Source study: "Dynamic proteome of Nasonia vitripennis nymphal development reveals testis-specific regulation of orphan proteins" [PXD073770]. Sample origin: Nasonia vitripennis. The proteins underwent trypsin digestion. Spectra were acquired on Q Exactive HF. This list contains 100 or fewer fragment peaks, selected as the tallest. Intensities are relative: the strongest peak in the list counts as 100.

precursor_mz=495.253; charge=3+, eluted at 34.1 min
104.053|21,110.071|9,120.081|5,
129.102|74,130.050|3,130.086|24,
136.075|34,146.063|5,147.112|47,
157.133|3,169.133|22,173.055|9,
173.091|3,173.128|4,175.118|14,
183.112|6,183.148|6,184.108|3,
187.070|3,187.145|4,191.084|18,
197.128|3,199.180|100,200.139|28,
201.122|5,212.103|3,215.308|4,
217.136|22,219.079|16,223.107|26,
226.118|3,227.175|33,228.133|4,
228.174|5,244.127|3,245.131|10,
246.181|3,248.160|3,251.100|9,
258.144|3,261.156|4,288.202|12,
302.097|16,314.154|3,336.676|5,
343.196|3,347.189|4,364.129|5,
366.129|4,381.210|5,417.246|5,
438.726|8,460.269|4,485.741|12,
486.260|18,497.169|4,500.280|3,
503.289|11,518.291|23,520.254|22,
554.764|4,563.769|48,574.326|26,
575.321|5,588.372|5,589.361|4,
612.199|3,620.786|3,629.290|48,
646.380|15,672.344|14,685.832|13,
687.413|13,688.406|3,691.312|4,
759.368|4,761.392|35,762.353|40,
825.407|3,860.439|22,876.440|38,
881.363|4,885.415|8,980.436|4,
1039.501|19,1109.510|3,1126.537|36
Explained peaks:
199.180 → a2
129.102 → y1-H2O
563.769 → y10++
629.290 → y11++
147.112 → y1
876.440 → y8
1126.537 → y10
136.075 → imm Y
227.175 → b2
223.107 → int. SY-CO
130.086 → y1-NH3
518.291 → y5
217.136 → int. LM-CO
520.254 → y9++
104.053 → imm M
1039.501 → y9
191.084 → int. MS-CO
219.079 → int. MS
646.380 → y6
685.832 → y12++
245.131 → int. LM
251.100 → int. SY
438.726 → y8++
417.246 → y4
381.210 → y7++
554.764 → y10-H2O++
497.169 → int. MSYD
366.129 → int. SYD
1109.510 → y10-NH3
500.280 → y5-H2O
343.196 → y3-NH3
244.127 → int. DK
246.181 → y2
Candidates:
1. ILMSYDDKTGNVK: 99%
Formula: C64H106N16O22S; Explained intensity: 62%; Order not fixed by the main ion series: G10-N11